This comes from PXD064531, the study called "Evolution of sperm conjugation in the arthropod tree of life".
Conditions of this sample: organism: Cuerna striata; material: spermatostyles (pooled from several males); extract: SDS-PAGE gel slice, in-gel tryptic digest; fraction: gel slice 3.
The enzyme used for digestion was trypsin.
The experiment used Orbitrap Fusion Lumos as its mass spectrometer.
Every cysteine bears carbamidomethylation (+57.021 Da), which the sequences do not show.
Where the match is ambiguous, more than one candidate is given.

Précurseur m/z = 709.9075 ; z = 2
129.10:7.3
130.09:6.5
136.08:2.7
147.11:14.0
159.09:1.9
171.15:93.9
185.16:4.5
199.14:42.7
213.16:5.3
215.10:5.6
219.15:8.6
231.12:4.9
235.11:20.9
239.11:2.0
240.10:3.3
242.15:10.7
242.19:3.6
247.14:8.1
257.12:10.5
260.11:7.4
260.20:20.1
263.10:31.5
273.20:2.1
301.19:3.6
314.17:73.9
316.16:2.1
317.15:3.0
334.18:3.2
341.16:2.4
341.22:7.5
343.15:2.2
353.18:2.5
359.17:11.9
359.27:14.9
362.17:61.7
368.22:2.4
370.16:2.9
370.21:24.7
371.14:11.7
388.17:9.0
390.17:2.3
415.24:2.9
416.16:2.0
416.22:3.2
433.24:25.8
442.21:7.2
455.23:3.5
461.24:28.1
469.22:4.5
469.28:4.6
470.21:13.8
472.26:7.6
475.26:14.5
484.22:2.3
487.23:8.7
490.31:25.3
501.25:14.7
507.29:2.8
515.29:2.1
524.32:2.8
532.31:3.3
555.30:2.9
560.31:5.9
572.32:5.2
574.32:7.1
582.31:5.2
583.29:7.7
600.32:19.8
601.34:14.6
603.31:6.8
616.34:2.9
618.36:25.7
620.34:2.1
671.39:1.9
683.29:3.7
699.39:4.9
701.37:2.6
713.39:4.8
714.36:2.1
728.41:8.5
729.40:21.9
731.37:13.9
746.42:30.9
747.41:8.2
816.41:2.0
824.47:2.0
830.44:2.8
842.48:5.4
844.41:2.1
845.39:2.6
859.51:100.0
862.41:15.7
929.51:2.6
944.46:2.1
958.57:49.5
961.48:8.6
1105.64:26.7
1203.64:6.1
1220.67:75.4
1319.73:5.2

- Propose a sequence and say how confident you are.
  1) VVDFVLQQMVLK (0.99)

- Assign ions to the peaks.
  - 129.10: y1-H2O
- 130.09: y1-NH3
- 147.11: y1
- 171.15: a2
- 185.16: internal VL-CO
- 199.14: b2
- 213.16: internal VL
- 215.10: internal VD
- 219.15: internal FV-CO
- 231.12: internal MV
- 235.11: internal DF-CO
- 242.15: internal LQ
- 242.19: y2-H2O
- 247.14: internal FV
- 257.12: internal QQ
- 260.11: internal QM
- 260.20: y2
- 263.10: internal DF
- 314.17: b3
- 341.22: internal VLQ
- 359.17: internal QMV
- 359.27: y3
- 362.17: internal VDF
- 370.21: internal LQQ
- 388.17: internal QQM
- 433.24: a4
- 461.24: b4
- 469.28: internal VLQQ
- 472.26: internal QMVL
- 475.26: internal DFVL
- 487.23: internal QQMV
- 490.31: y4
- 501.25: internal LQQM
- 532.31: a5
- 560.31: b5
- 601.34: y5-NH3
- 618.36: y5
- 729.40: y6-NH3
- 746.42: y6
- 842.48: y7-NH3
- 859.51: y7
- 929.51: b8
- 958.57: y8
- 1105.64: y9
- 1203.64: y10-NH3
- 1220.67: y10
- 1319.73: y11

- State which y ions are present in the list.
  y1, y2, y3, y4, y5, y6, y7, y8, y9, y10 and y11.

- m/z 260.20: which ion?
  m/z 260.20, ion y2, the last 2 residues (LK), charge 1+.

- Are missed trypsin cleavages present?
  No missed sites.